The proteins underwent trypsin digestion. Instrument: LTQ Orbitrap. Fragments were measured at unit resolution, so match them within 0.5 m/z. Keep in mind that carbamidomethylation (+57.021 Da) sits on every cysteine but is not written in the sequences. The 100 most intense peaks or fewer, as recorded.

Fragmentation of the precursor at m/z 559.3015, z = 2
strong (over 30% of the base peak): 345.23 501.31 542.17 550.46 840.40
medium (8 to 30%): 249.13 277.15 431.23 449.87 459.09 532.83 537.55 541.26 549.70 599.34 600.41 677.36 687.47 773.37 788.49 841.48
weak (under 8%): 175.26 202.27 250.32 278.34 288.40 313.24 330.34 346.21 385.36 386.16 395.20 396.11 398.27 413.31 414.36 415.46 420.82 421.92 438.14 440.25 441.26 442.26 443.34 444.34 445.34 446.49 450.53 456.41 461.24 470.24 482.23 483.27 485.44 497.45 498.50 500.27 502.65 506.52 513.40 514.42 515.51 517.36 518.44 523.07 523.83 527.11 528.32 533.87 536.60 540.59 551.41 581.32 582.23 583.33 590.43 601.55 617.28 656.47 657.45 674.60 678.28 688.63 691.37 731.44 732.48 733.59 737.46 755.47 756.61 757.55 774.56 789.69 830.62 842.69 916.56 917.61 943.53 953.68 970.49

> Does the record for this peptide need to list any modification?
No reportable modification.

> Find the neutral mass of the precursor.
Using (m/z − 1.00728) × 2, the mass is 1116.588 Da.

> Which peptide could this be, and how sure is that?
SNQTSVGVGIR
How sure: 99%

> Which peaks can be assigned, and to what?
550.46 (prec-H2O++), 501.31 (y(5)), 345.23 (y(3)), 459.09 (y(9)++), 687.47 (y(7)), 788.49 (y(8)), 600.41 (y(6)), 773.37 (b(8)), 431.23 (b(4)), 599.34 (b(6)-H2O), 449.87 (y(9)-H2O++), 444.34 (y(4)), 916.56 (y(9)), 688.63 (y(7) isotope), 755.47 (b(8)-H2O), 789.69 (y(8) isotope), 601.55 (y(6) isotope), 617.28 (b(6)), 175.26 (y(1)), 500.27 (b(5)-H2O), 774.56 (b(8) isotope), 917.61 (y(9) isotope), 943.53 (b(10)), 445.34 (y(4) isotope)